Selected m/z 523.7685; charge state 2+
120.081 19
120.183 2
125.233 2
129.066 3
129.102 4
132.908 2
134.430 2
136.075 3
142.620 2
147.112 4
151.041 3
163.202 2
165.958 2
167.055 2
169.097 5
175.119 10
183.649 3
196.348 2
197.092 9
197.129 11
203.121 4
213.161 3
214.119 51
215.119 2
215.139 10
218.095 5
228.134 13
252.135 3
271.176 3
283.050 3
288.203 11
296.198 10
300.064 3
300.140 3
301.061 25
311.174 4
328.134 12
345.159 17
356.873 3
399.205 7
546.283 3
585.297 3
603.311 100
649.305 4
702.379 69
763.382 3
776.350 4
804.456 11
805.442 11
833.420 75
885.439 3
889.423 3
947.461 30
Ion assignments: 175.119 is y1 | 288.203 is y2 | 546.283 is y4 | 603.311 is y5 | 702.379 is y6 | 833.420 is y7 | 947.461 is y8 | 214.119 is b2 | 345.159 is b3 | 271.176 is y2-NH3 | 585.297 is y5-H2O | 197.092 is b2-NH3 | 328.134 is b3-NH3
Top candidate: VNMVGEEIR
Match probability: 99%
Next best: n/a
Mods: none; Formula: C43H75N13O15S; Error: -0.2 ppm; Explained intensity: 65%; Backbone bonds with an ion: 7 of 8; Measured neutral mass: 1045.522 Da; Order not shown by the fragments: none

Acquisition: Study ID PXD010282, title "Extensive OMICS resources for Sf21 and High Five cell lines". Species in the dataset: Spodoptera frugiperda and Trichoplusia ni. The sample: strain: High Five; material: cells; extract: tryptic peptides, high pH reversed-phase prefractionated; method: MaxQuant Andromeda peak list, HCD FTMS. Digestion protease: trypsin. Fragments with a clear isotope pattern were recalculated as singly charged ions.